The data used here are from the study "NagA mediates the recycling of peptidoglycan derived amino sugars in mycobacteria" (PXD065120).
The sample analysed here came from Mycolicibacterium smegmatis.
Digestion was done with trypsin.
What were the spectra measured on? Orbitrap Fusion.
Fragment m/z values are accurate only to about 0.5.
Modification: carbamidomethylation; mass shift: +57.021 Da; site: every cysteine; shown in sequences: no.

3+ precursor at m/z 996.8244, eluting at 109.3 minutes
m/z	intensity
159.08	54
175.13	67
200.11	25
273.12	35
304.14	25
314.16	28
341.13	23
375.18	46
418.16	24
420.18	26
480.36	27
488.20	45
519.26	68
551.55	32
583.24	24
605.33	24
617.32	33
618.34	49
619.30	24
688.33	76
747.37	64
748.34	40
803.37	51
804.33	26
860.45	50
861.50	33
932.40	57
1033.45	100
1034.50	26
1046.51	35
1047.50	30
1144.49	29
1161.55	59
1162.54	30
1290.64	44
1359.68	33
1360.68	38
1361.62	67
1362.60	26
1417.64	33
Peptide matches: {"VFDNLDALAAAAGTELGPTDWLEVTQDR": "fairly confident"}
Modifications: none
Calculated mass: 2987.4512 Da
Mass error: +0.0 ppm
Share of listed intensity explained: 44%
Bond coverage: 10 of 27
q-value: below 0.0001
Protein match: MaoC-like dehydratase (MSMEI_2149, I7G7I0)
Position in protein: 3-30
Protein's organism: Mycolicibacterium smegmatis
Observed mass: 2987.451 Da
Order not shown by the fragments: V1-A9, A10-G17, P18-T19, Q26-D27
Matched peaks:
159.08	54	imm. W
175.13	67	y1+
200.11	25	unassigned
273.12	35	y2-NH3+
304.14	25	unassigned
314.16	28	unassigned
341.13	23	unassigned
375.18	46	unassigned
418.16	24	y3+
420.18	26	unassigned
480.36	27	b9++
488.20	45	unassigned
519.26	68	y4+
551.55	32	unassigned
583.24	24	unassigned
605.33	24	unassigned
617.32	33	unassigned
618.34	49	y5+
619.30	24	y5+ iso1
688.33	76	unassigned
747.37	64	y6+
748.34	40	y6+ iso1
803.37	51	unassigned
804.33	26	unassigned
860.45	50	y7+
861.50	33	y7+ iso1
932.40	57	unassigned
1033.45	100	unassigned
1034.50	26	unassigned
1046.51	35	y8+
1047.50	30	unassigned
1144.49	29	y9-NH3+
1161.55	59	y9+
1162.54	30	y9+ iso1
1290.64	44	unassigned
1359.68	33	y11+
1360.68	38	unassigned
1361.62	67	unassigned
1362.60	26	unassigned
1417.64	33	unassigned